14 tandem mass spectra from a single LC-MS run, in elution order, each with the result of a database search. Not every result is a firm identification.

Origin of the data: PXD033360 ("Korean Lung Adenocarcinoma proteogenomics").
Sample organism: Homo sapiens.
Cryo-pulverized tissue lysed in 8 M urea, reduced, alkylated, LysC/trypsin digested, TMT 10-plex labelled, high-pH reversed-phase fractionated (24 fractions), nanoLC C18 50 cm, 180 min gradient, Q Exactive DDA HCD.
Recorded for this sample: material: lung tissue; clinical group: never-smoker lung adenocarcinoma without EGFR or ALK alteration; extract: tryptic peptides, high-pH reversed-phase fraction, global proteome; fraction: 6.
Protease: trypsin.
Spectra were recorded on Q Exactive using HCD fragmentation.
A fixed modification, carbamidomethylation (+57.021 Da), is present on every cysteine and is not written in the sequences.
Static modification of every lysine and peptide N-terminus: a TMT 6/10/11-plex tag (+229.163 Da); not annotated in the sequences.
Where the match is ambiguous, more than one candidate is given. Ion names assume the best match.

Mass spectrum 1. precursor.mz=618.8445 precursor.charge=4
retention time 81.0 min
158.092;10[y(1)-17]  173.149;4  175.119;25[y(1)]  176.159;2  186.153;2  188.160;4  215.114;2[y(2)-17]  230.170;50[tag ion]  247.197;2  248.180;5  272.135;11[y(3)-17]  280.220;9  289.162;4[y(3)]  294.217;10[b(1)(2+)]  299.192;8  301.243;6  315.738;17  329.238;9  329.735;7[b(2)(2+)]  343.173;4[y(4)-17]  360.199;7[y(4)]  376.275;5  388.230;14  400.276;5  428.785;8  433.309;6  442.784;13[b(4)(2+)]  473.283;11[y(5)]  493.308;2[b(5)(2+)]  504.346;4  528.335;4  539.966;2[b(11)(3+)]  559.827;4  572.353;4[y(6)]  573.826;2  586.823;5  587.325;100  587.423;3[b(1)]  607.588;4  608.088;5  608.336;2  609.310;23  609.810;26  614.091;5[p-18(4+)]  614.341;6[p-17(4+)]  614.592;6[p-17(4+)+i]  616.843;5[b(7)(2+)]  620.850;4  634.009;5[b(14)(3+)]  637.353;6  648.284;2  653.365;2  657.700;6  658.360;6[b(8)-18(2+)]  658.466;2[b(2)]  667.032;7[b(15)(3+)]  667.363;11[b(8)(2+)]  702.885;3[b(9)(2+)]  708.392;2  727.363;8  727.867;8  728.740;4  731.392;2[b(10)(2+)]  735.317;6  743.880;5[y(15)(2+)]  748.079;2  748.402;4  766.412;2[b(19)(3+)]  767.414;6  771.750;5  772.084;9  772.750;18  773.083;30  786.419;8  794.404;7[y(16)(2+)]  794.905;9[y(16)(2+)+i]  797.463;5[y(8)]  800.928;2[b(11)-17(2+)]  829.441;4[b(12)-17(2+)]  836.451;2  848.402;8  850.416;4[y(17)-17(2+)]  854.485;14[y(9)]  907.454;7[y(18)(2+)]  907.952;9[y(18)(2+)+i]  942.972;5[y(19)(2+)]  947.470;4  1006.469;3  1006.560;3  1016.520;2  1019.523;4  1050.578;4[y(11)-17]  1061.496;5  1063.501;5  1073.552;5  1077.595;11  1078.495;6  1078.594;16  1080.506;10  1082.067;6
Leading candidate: KAPETCSTAGRGPQVIAGGR selected as M+1
Est. probability: 0.99

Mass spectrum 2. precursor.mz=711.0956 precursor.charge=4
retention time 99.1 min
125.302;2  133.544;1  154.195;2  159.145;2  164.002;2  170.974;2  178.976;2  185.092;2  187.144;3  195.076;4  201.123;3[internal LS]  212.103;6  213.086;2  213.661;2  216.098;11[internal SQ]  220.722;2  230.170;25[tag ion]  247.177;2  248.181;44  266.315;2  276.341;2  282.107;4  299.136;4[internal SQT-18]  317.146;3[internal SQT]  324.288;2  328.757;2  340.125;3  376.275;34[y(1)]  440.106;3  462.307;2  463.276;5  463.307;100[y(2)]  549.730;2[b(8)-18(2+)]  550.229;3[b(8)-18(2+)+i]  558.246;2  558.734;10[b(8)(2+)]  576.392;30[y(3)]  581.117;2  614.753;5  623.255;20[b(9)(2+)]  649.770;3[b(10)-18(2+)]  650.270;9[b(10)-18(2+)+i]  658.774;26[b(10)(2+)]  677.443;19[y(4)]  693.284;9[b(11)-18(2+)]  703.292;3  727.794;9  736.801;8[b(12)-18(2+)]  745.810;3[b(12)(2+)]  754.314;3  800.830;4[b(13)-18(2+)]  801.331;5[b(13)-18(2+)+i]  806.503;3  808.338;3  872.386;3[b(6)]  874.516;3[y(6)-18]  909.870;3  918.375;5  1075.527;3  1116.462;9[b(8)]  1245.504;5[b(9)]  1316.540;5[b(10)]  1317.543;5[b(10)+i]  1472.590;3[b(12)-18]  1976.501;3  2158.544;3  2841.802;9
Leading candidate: DSHSSEEDEASSQTDLSQTISK selected as M+2
Est. probability: 0.90

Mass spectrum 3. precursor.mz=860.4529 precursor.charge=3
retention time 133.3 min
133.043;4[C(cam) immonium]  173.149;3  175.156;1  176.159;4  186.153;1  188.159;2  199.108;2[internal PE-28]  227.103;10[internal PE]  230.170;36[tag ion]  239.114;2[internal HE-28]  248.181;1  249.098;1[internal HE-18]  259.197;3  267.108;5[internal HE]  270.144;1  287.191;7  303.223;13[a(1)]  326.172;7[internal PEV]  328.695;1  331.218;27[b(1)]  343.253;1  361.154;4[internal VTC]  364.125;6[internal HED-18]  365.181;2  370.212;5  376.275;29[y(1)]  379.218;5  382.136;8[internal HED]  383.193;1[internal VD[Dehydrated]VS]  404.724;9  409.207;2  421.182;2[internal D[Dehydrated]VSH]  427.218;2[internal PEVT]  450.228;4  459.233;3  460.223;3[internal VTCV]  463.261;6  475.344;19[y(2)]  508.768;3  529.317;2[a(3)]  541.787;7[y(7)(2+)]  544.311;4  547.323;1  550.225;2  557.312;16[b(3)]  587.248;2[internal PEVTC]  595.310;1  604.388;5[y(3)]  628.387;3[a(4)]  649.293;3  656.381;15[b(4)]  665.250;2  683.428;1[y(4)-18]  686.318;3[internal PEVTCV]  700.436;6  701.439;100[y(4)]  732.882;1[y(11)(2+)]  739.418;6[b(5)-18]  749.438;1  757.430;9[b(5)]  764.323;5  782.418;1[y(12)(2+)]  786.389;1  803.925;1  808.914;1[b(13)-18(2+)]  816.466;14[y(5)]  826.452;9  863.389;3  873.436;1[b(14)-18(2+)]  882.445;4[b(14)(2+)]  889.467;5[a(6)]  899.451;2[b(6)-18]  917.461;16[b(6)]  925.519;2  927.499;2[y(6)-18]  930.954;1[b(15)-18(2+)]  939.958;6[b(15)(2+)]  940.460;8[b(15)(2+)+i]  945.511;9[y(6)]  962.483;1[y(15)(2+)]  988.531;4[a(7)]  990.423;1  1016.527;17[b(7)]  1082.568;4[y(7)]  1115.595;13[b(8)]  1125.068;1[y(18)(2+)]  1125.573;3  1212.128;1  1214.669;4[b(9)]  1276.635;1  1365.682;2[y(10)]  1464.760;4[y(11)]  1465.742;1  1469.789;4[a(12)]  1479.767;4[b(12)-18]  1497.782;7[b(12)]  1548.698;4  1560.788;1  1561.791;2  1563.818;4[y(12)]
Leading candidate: TPEVTCVVVD[Dehydrated]VSHEDPEVK
Est. probability: 0.45
Other contenders: TPEVTCVVVDVS[Dehydrated]HEDPEVK [0.40]
The fragments leave the site open.

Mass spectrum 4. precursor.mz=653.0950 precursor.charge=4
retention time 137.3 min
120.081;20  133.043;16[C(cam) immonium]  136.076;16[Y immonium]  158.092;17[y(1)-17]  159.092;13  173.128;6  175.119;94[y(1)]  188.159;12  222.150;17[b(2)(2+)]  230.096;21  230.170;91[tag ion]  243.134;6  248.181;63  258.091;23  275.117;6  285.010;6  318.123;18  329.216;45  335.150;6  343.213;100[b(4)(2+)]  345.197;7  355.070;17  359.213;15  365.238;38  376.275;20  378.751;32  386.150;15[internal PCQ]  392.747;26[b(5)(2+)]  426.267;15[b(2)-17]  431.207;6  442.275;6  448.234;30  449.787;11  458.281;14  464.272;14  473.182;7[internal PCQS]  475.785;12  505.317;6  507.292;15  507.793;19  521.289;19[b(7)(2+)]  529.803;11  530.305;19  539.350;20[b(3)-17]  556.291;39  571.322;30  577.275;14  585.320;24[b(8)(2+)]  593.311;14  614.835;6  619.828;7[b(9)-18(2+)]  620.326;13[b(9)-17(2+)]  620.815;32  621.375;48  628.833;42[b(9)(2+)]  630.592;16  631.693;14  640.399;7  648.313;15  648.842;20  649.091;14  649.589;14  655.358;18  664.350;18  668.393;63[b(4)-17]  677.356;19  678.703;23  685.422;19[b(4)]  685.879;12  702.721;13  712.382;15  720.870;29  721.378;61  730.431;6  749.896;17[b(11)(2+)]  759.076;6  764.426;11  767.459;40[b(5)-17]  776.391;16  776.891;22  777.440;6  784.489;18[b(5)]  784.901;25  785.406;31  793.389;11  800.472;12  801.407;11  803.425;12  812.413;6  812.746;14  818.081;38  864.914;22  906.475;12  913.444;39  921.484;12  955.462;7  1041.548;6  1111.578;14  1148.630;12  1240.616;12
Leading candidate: GRLEVPCQSLEAYAELCRAR selected as M+2
Est. probability: 0.85

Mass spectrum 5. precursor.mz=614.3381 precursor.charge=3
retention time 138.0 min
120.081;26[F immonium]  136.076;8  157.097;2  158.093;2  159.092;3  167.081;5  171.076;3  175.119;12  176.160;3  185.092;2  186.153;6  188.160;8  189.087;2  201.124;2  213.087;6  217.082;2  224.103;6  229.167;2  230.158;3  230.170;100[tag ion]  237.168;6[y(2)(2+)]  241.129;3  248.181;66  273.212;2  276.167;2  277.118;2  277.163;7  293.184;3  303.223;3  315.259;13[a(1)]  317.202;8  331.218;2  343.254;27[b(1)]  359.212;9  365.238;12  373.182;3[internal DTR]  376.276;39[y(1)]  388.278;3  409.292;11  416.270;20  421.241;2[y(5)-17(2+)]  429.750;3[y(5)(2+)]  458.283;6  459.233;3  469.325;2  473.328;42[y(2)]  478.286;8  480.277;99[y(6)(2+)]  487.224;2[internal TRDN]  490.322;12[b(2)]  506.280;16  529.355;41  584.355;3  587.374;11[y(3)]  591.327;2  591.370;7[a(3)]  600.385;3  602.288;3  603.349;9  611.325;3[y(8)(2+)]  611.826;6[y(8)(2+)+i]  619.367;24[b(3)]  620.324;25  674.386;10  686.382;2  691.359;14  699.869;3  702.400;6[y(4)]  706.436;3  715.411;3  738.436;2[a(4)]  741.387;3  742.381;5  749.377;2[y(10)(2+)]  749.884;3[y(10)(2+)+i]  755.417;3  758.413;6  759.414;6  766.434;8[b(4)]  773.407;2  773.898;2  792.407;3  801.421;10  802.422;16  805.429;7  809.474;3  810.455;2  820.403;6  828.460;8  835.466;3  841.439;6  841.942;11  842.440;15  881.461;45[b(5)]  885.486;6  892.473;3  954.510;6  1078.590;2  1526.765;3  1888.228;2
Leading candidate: LFEFDTRDNPK selected as M+1
Est. probability: 0.99

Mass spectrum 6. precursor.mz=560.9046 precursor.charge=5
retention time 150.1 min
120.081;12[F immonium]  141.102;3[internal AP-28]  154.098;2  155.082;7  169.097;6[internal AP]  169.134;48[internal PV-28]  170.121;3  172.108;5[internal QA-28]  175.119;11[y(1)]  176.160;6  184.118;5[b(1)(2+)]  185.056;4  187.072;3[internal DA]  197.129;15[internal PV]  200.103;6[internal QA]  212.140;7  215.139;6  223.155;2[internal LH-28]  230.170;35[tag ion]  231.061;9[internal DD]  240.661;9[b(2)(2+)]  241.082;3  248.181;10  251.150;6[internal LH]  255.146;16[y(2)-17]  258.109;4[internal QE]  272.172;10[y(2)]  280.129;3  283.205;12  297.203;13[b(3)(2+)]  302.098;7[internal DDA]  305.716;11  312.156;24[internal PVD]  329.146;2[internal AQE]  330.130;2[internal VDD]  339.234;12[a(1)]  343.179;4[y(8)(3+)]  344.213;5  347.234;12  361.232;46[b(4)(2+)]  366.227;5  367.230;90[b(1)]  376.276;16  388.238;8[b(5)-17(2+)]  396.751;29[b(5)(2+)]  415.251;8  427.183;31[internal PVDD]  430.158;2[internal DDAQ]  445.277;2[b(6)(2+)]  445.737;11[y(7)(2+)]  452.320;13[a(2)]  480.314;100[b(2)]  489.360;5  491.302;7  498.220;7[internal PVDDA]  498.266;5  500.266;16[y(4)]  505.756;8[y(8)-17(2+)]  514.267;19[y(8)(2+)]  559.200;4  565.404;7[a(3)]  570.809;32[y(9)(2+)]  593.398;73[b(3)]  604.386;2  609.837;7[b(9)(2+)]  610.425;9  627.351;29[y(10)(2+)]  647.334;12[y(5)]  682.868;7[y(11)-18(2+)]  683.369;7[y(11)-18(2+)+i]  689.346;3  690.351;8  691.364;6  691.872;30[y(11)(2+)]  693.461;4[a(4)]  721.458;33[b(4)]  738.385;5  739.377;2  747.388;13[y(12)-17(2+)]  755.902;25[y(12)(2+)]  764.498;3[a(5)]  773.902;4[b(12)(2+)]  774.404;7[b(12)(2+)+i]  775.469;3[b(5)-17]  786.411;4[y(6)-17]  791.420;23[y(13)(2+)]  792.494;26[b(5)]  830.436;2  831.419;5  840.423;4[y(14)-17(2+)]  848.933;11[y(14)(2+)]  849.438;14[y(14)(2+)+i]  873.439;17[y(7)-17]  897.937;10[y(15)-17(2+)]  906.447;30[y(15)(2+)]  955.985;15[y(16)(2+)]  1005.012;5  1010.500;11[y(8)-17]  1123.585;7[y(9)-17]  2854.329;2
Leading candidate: HLLQAPVDDAQEILHSRFPMPR selected as M+1
Est. probability: 0.99

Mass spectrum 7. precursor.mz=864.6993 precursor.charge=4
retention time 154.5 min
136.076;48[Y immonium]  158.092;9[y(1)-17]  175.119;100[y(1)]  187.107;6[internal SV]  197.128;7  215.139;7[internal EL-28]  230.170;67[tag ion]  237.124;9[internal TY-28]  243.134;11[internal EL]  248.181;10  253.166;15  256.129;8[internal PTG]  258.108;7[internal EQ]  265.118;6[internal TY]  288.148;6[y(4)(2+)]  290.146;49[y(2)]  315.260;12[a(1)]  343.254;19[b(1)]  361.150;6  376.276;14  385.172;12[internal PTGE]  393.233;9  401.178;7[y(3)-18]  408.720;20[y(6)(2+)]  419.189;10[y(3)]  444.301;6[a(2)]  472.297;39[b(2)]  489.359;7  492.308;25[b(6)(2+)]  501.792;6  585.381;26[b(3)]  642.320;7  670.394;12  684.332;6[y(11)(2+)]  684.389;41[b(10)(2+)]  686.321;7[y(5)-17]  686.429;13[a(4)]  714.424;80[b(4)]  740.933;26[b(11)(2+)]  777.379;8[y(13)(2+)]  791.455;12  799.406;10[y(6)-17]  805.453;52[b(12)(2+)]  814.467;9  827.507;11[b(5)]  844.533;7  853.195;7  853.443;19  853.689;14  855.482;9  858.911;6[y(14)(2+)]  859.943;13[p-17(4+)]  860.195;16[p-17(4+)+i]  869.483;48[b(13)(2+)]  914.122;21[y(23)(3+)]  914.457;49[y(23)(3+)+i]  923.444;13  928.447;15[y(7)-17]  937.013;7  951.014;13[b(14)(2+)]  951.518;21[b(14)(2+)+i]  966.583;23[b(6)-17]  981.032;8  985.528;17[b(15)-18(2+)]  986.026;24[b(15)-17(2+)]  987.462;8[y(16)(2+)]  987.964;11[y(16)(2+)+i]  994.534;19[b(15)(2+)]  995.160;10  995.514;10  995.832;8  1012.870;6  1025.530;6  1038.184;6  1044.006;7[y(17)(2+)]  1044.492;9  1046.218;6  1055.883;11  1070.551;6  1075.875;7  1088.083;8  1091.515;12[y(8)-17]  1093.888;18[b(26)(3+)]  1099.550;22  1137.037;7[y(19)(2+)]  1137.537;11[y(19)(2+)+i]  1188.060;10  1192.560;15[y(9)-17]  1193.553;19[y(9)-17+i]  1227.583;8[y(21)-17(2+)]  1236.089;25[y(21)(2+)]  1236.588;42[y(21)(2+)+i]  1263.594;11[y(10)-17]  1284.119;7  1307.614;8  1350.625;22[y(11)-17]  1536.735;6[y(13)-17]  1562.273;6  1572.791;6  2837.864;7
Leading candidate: LELELRPTGEIEQYSVSATYELQREDR selected as M+2
Est. probability: 0.99

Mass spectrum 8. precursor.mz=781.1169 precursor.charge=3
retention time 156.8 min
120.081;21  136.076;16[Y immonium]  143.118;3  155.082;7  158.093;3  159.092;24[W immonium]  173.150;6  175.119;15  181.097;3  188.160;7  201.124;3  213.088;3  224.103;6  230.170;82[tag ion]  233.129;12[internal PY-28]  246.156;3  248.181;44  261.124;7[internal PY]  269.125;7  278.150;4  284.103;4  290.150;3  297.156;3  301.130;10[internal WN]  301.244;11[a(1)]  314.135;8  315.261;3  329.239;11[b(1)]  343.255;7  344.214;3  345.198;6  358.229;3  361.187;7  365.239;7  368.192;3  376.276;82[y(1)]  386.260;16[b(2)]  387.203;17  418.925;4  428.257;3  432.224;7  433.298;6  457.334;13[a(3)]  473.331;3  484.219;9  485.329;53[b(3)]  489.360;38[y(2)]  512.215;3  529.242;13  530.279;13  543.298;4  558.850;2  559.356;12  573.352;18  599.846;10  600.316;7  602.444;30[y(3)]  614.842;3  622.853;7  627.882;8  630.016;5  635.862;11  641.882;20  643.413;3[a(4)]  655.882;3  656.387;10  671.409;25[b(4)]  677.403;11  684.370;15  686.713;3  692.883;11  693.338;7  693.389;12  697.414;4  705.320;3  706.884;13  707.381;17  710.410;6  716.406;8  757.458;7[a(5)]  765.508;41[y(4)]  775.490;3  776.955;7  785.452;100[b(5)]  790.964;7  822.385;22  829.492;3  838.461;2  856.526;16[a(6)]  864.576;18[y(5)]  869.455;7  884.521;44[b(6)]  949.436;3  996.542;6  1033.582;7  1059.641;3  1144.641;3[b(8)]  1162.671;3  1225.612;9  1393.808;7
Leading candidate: VGVWNVPYM[Oxidation]ANVYLIK selected as M+1
Est. probability: 0.85

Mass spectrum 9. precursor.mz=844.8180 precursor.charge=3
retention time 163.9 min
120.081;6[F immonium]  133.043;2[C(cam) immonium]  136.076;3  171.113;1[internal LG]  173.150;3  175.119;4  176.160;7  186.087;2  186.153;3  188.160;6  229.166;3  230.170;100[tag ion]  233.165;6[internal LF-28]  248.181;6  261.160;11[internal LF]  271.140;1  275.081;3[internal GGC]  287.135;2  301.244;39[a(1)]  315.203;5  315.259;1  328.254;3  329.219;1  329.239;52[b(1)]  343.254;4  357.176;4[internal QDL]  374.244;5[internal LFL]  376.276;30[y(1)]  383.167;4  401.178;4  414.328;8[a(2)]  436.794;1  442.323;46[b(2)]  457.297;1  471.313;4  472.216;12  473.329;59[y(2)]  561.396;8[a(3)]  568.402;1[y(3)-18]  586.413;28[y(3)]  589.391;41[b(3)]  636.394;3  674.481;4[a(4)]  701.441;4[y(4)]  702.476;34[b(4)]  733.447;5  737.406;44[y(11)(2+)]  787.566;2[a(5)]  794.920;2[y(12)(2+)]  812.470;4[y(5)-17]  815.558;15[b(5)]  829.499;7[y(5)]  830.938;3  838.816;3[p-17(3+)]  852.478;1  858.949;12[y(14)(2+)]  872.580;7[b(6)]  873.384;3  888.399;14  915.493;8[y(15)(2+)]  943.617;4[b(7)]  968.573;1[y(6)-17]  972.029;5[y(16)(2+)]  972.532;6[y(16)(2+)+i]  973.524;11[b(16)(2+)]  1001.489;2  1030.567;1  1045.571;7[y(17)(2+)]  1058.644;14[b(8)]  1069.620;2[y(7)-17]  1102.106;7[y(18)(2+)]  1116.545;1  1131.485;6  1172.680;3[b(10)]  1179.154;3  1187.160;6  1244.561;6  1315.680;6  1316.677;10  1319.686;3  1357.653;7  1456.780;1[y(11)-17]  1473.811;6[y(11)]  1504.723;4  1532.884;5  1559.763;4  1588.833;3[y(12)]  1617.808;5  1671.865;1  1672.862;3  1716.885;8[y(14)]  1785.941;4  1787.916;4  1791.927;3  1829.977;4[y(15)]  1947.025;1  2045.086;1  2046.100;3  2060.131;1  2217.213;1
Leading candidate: VLFLLGADGGCITRQDLPK selected as M+1
Est. probability: 0.99

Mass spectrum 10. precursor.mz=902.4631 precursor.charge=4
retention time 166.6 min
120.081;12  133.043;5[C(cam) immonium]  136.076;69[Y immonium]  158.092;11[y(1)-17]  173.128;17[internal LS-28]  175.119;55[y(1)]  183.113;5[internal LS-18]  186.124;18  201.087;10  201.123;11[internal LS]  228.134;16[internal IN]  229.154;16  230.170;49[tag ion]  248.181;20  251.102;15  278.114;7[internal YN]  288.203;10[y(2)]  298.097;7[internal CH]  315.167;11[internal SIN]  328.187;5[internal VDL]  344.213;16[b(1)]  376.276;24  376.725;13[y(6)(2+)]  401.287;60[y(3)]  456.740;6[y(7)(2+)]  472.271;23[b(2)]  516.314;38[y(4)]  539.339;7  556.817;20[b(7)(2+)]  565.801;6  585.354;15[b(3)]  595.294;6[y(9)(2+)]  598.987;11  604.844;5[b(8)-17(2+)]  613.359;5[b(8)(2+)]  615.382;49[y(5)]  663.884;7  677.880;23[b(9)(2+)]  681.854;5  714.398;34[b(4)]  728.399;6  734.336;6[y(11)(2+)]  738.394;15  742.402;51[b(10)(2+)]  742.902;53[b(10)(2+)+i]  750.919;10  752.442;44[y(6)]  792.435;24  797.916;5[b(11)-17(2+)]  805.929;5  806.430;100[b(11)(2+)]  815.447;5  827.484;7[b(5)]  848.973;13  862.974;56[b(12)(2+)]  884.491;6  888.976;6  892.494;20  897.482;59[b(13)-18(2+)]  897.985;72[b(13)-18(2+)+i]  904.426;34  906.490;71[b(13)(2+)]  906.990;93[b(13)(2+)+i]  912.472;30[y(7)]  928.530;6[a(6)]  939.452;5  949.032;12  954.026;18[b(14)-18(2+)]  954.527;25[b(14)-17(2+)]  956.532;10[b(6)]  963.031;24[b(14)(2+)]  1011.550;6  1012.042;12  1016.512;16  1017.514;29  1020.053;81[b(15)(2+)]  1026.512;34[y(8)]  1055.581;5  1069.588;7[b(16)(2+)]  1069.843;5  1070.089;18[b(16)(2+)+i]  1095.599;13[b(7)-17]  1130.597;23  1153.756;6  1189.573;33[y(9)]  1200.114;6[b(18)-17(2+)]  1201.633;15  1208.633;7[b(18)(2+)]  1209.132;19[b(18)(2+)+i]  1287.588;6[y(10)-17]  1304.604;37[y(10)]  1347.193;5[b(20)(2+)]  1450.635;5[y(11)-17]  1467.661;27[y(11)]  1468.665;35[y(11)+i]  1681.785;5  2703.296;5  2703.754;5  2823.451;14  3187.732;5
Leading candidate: NQLEIERLEEQLSINVYDYNCHVDLIR selected as M+2
Est. probability: 0.99

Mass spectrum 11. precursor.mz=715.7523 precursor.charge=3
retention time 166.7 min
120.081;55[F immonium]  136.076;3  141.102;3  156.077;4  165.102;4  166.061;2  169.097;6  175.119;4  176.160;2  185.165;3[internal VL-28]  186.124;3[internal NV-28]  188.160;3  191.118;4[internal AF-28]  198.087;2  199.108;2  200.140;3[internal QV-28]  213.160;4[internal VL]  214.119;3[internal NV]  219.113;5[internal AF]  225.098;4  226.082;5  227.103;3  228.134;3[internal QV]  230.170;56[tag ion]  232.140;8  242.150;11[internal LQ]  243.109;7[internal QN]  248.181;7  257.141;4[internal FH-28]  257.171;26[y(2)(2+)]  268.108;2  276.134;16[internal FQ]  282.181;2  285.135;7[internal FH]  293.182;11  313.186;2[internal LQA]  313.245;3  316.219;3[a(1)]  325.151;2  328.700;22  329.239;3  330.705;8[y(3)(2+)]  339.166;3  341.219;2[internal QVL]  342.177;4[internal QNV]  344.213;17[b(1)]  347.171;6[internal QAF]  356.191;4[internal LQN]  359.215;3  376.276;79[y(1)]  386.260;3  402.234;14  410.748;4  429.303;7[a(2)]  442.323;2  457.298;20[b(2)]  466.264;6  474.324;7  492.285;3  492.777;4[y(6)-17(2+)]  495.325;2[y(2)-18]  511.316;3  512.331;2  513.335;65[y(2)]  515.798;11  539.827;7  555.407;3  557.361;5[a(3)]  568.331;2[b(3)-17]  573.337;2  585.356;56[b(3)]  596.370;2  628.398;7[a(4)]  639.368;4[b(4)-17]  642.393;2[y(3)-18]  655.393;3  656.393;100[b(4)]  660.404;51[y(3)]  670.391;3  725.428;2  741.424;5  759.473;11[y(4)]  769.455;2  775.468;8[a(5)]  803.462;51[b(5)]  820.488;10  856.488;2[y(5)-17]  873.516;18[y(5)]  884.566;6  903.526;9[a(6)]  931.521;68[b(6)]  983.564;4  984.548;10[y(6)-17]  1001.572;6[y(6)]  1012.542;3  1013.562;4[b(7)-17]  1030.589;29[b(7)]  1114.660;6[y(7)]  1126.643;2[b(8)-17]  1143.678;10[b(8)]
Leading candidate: NLQAFQVLQNVFHK selected as M+1
Est. probability: 0.99

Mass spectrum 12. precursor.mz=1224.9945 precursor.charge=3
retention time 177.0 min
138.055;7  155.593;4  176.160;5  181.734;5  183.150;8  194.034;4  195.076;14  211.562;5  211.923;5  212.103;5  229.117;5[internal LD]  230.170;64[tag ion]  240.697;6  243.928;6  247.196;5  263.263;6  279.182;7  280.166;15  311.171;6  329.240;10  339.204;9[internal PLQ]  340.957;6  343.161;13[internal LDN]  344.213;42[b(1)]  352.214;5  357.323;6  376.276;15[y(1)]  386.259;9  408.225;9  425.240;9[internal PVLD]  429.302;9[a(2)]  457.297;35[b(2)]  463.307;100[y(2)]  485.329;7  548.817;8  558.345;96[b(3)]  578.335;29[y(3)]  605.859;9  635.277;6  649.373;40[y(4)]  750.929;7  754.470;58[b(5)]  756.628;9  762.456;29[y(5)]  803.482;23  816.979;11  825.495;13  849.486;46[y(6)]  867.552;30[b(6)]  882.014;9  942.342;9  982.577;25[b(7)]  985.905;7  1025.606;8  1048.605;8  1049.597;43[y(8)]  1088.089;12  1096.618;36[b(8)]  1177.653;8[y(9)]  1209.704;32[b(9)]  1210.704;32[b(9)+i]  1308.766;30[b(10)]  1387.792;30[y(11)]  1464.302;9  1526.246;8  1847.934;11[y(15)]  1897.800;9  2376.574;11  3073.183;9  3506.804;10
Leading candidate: NLTPVLDNLVQM[Oxidation]IQDEESPLQSLSLADSK selected as M+1
Est. probability: 0.90

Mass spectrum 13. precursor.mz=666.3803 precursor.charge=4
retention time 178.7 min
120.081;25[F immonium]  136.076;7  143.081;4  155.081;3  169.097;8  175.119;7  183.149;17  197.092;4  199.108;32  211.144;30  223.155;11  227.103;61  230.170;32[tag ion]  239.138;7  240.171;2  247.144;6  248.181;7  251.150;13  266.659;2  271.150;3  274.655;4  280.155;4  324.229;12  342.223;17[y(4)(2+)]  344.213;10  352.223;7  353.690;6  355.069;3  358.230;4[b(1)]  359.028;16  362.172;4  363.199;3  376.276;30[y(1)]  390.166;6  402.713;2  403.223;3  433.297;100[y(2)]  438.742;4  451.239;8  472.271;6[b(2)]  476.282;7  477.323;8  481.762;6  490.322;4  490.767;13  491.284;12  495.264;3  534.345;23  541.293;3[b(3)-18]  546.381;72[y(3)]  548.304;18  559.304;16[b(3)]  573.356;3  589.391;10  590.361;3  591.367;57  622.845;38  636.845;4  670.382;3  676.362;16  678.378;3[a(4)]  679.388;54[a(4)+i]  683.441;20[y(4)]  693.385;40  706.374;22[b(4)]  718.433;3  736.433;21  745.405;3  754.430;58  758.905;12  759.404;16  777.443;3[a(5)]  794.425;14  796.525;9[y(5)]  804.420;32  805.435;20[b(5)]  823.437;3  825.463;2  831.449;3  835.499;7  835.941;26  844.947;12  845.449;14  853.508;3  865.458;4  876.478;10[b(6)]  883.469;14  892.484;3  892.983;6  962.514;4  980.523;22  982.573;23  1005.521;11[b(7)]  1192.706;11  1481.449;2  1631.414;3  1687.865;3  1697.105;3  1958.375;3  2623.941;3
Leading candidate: QNSFVAEAMLLM[Oxidation]ATILHLGK selected as M+1
Est. probability: 0.65
Other contenders: QNSFVAEAM[Oxidation]LLMATILHLGK selected as M+1 [0.35]
The fragments leave the site open.

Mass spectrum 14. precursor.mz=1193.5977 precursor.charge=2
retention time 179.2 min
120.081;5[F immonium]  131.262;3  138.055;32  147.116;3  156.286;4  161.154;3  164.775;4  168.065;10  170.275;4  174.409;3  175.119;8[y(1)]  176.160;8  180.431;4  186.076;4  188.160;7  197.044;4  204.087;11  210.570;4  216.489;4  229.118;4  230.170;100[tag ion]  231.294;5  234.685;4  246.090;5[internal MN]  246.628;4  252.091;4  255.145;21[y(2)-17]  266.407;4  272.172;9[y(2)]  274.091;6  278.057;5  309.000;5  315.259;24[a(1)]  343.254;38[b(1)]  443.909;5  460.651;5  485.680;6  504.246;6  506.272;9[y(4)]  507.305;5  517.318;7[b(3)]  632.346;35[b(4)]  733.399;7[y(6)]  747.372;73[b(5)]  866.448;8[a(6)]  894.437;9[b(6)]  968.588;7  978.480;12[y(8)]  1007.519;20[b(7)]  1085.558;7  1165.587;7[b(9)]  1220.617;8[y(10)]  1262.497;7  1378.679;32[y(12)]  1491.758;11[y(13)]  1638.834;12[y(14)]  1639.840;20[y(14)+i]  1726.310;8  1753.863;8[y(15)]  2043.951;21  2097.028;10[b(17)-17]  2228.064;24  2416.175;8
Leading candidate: LSSDDFLGTLEMNLNSFPR selected as M+1
Est. probability: 0.99